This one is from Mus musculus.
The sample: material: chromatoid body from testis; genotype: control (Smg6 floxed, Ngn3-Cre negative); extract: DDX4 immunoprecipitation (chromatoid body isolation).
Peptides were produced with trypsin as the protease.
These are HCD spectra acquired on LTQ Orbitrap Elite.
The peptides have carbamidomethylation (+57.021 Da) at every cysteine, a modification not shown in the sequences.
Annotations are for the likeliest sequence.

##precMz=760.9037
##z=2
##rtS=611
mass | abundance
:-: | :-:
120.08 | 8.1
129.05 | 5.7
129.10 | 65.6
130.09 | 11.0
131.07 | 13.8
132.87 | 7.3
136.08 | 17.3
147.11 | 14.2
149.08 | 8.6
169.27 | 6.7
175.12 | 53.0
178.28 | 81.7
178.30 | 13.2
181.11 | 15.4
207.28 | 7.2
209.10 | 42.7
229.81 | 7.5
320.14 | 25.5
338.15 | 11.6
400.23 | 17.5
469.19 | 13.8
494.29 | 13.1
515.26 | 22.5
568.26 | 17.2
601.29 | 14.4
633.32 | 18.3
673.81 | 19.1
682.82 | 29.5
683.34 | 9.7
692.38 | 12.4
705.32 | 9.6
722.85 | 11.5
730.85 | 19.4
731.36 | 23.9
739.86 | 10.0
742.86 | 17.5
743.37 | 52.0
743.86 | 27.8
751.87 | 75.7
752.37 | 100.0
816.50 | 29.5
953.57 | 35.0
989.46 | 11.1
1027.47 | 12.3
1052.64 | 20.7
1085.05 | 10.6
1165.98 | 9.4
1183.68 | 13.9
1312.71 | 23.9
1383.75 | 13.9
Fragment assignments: 175.12 y(1); 816.50 y(7); 953.57 y(8); 1052.64 y(9); 1183.68 y(10); 1312.71 y(11); 1383.75 y(12); 692.38 y(12)(2+); 209.10 b(2); 338.15 b(3); 469.19 b(4); 568.26 b(5); 705.32 b(6); 400.23 y(7)-17(2+); 320.14 b(3)-18; 181.11 a(2)
Best hit: HAEMVHTGLKLER (prob. 99%)
Modified residues: none | Theoretical neutral mass: 1519.7929 Da | Precursor error: -0.1 ppm | Share of listed intensity explained: 31% | Backbone bonds with an ion: 7 of 12 | Protein's organism: Mus musculus | Measured neutral mass: 1519.793 Da | Residues the ladder does not order: T7-E12